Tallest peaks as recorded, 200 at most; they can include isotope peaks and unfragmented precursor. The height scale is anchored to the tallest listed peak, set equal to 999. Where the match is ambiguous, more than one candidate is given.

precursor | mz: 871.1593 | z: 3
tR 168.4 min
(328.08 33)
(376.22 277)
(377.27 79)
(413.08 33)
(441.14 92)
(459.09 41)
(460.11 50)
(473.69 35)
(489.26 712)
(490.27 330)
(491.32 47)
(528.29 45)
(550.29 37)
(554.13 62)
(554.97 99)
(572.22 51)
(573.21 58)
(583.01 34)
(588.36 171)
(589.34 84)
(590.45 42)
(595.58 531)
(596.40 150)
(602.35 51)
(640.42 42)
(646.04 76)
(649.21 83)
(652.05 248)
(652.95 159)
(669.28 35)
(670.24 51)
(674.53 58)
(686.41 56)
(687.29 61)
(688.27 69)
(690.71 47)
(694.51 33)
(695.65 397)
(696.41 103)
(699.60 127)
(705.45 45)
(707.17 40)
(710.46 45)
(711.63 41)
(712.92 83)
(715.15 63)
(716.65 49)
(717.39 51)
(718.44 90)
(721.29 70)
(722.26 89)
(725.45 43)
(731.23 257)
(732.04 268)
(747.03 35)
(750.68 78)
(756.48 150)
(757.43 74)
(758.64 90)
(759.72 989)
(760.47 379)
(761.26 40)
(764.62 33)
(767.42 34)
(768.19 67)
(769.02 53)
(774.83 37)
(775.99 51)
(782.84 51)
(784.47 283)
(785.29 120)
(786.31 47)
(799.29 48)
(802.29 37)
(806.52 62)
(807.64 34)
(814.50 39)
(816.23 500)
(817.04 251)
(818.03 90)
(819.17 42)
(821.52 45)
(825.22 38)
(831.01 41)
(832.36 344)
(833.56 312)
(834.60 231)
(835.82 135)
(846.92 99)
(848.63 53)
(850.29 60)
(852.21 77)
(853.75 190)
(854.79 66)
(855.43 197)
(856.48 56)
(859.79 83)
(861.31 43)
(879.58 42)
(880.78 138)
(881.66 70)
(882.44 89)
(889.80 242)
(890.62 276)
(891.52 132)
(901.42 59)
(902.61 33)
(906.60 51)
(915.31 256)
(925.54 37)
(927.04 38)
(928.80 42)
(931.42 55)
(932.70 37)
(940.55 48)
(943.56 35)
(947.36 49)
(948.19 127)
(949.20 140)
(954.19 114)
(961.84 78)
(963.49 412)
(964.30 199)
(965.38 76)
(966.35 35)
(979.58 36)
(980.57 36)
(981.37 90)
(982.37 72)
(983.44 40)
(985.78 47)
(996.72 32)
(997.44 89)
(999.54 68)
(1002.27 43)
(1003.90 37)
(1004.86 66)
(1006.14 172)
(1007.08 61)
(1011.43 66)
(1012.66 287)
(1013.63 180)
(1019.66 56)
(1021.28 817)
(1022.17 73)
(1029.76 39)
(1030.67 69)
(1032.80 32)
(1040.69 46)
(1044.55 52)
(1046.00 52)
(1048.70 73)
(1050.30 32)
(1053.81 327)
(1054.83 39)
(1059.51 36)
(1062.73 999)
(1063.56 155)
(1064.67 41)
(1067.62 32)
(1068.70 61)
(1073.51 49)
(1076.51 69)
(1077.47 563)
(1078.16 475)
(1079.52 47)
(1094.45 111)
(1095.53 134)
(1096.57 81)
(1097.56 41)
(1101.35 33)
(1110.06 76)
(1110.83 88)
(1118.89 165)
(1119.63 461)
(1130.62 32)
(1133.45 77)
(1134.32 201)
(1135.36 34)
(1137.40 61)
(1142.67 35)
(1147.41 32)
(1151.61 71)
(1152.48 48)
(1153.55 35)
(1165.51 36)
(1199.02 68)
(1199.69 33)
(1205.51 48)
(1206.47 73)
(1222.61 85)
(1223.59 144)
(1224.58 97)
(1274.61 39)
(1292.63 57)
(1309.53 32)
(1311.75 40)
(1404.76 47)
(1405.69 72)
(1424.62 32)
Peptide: ESEIIDFFLGASLK[TMT6plex]DEVLK[TMT6plex], 99%
Monoisotopic mass: 2610.4562 Da
Explained intensity: 32%
Backbone bonds with an ion: 15 of 18
From protein: Small ribosomal subunit protein uS5 (RPS2, P15880)
Organism: Homo sapiens
Order not shown by the fragments: E1-I4
Matched peaks:
- 376.22: y(1)
- 377.27: y(1) M+1
- 441.14: b(4)-H2O
- 459.09: b(4)
- 489.26: y(2)
- 572.22: b(5)
- 588.36: y(3)
- 589.34: y(3) M+1
- 595.58: y(6) 2+
- 652.05: y(7) 2+
- 687.29: b(6)
- 695.65: y(8) 2+
- 717.39: y(4)
- 731.23: y(9) 2+
- 759.72: y(10) 2+
- 816.23: y(11) 2+
- 832.36: y(5)
- 889.80: y(12) 2+
- 890.62: b(14) 2+
- 948.19: b(15) 2+
- 963.49: y(13) 2+
- 981.37: b(8)
- 982.37: b(8) M+1
- 1012.66: b(16) 2+
- 1077.47: y(15) 2+
- 1094.45: b(9)
- 1118.89: b(18) 2+
- 1222.61: b(11)
- 1309.53: b(12)

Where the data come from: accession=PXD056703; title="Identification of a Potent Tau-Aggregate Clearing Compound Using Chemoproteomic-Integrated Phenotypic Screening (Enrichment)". Sample from Homo sapiens. Sample conditions: strain: SH-SY5Y; material: cell lysate; extract: streptavidin enrichment of probe-labelled proteins. The digest was prepared with trypsin. How were the spectra acquired? On Orbitrap Fusion Lumos, using CID. Fragments were measured at unit resolution, so match them within 0.5 m/z.